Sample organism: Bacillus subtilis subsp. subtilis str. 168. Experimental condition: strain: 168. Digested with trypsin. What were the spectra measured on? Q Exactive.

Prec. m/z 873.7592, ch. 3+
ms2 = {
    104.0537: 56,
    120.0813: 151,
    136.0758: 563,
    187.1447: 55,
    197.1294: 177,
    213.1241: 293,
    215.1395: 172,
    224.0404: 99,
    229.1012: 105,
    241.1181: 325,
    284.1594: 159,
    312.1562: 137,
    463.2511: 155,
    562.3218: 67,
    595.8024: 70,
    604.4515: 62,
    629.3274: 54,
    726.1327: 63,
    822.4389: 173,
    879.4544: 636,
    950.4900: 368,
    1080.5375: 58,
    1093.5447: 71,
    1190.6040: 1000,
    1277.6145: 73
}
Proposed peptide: ITSPMVGTFYASSSPE(+14.02)AGPYVTAGSK
ID confidence: possible
Next best: none in contention
Precursor neutral mass: 2618.256 Da
Peak labels: imm. M 104.0537, imm. F 120.0813, imm. Y 136.0758, a(2) 187.1447, b(2)-H2O 197.1294, int(PE(+14.02)-CO) 213.1241, b(2) 215.1395, int(PM) 229.1012, int(PE(+14.02)) 241.1181, b(3)-H2O 284.1594, int(PE(+14.02)A) 312.1562, y(5) 463.2511, y(6) 562.3218, y(12) 2+ 595.8024, b(6) 629.3274, y(8) 822.4389, y(9) 879.4544, y(10) 950.4900, y(11) 1093.5447, y(12) 1190.6040, y(13) 1277.6145